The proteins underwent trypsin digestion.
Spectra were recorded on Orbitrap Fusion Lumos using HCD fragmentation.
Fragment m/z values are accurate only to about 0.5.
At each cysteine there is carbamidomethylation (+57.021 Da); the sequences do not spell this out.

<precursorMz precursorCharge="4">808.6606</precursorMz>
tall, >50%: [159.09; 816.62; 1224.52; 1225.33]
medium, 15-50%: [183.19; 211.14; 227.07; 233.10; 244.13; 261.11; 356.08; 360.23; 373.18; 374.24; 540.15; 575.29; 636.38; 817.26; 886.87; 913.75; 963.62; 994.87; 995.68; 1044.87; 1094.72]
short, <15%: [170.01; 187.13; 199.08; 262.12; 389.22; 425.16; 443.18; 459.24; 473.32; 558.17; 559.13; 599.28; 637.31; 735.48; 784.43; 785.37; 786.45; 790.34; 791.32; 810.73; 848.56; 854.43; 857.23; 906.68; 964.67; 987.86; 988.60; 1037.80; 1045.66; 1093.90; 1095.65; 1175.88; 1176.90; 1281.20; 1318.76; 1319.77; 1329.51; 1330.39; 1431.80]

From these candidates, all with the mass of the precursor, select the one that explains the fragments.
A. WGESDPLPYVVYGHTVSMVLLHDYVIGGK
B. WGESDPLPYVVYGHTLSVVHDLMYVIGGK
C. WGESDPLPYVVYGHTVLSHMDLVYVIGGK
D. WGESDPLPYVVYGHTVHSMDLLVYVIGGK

C; WGESDPLPYVVYGHTVLSHMDLVYVIGGK. b and y ions that find a matching peak: 23 for A, 24 for B, 28 for C and 25 for D.

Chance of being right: 99%
Fragment assignments:
m/z 159.09: immonium W
m/z 187.13: y2-NH3 or b3(2+)
m/z 244.13: b2
m/z 261.11: y3
m/z 373.18: b3
m/z 374.24: y4
m/z 473.32: y5
m/z 575.29: b5
m/z 636.38: y6
m/z 637.31: y6 iso1
m/z 735.48: y7
m/z 784.43: y21(3+)
m/z 785.37: b7
m/z 786.45: b7 iso1
m/z 816.62: y15(2+)
m/z 848.56: y8
m/z 854.43: a8 or y23(3+)
m/z 913.75: y17(2+)
m/z 963.62: y9
m/z 964.67: y9 iso1
m/z 1044.87: y19(2+)
m/z 1175.88: y21(2+)
m/z 1224.52: y22(2+)
m/z 1318.76: y12
m/z 1319.77: y12 iso1
m/z 1329.51: y24(2+)
m/z 1431.80: y13